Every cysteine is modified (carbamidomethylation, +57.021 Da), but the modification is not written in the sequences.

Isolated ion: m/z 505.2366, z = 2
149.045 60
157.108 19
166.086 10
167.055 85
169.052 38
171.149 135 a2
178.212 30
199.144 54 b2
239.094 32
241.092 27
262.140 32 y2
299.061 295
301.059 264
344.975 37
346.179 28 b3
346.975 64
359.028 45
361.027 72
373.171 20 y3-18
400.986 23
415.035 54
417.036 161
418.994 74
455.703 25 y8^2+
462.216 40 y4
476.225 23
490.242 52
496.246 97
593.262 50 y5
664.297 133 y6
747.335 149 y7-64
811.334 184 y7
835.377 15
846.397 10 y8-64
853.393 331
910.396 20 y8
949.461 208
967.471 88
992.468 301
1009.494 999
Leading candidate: VVM[Oxidation]AMAEDK
Est. probability: 99%
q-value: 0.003
Taxon: Trichoplusia ni
Observed mass: 1008.459 Da
Residues the ladder does not order: A6-E7, D8-K9

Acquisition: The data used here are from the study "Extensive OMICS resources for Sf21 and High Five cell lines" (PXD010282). Organisms in this study: Spodoptera frugiperda and Trichoplusia ni. Conditions of this sample: strain: High Five; material: cells; extract: tryptic peptides, high pH reversed-phase prefractionated; method: MaxQuant Andromeda peak list, HCD FTMS. Cleaved with trypsin. The peak lists were processed by MaxQuant, which moves fragments of known charge to their 1+ m/z.